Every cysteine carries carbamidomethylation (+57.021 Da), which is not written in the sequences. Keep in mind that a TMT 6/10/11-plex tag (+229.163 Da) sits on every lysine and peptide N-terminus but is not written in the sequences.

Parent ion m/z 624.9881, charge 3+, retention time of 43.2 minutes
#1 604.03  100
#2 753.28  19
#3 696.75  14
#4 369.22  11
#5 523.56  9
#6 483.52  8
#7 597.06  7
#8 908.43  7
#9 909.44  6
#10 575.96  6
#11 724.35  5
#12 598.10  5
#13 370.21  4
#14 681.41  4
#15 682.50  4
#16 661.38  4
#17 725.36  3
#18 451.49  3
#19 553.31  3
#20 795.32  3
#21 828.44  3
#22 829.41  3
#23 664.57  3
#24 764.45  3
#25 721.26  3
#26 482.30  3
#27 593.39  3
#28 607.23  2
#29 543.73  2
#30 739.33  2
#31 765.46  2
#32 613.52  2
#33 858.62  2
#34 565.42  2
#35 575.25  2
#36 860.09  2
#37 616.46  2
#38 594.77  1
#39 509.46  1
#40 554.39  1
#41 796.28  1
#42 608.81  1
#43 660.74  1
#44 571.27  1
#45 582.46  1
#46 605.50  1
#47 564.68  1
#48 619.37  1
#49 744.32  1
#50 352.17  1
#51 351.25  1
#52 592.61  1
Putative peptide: DTYDALHM[Oxidation]QALPPR (prob. 99%)
Modified residues: oxidation on M8 | Chemical formula: C79[13C]4H130N21[15N]O25S | Calculated monoisotopic mass: 1871.9403 Da | Matched intensity: 32% | Protein match: T-cell surface glycoprotein CD3 zeta chain (CD247, P20963) | Location: 151-164
What each peak is:
369.22 y3
482.30 y4
553.31 y5
681.41 y6
828.44 y7
483.52 y8 2+
724.35 b4
795.32 b5
908.43 b6
523.56 b7 2+
696.75 b10 2+
753.28 b11 2+
554.39 y5 isotope
796.28 b5 isotope

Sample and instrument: Source organism: Homo sapiens. Experimental condition: run type: fraction series; strain: Jurkat; material: cells; health: T-cell acute lymphoblastic leukemia cell line; time: 4 hours; tmt channels: vehicle (DMSO) x3, ALV1 1 µM, ALV2 1 µM; fraction: 2. The proteins underwent trypsin digestion. Fragmentation was carried out by CID, with Orbitrap Fusion Lumos as the instrument. Fragment masses are of low resolution, good to about 0.5 m/z.